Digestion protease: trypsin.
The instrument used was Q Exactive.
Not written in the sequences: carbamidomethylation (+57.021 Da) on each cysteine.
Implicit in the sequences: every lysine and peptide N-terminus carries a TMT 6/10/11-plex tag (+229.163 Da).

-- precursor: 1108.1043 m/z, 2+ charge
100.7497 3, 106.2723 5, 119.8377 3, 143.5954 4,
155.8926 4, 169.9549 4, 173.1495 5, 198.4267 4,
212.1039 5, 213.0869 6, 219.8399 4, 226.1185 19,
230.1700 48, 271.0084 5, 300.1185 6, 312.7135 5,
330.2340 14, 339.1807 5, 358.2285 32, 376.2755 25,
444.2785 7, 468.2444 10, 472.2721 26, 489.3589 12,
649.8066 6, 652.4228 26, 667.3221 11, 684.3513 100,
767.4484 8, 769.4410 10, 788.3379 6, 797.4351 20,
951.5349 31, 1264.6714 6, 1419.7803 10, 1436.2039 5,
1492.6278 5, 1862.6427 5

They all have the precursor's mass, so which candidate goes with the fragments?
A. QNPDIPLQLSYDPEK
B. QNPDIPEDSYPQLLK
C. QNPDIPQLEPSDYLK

Selected: C, QNPDIPQLEPSDYLK.

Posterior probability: 99%
Assignments: 376.2755 [y1] | 489.3589 [y2] | 652.4228 [y3] | 767.4484 [y4] | 951.5349 [y6] | 358.2285 [b1] | 472.2721 [b2] | 684.3513 [b4] | 797.4351 [b5] | 1264.6714 [b9] | 667.3221 [b4-NH3] | 330.2340 [a1] | 444.2785 [a2] | 769.4410 [a5] | 212.1039 [int NP] | 213.0869 [int PD] | 226.1185 [int PQ] | 300.1185 [int PSD] | 468.2444 [int PQLE] | 230.1700 [intact tag]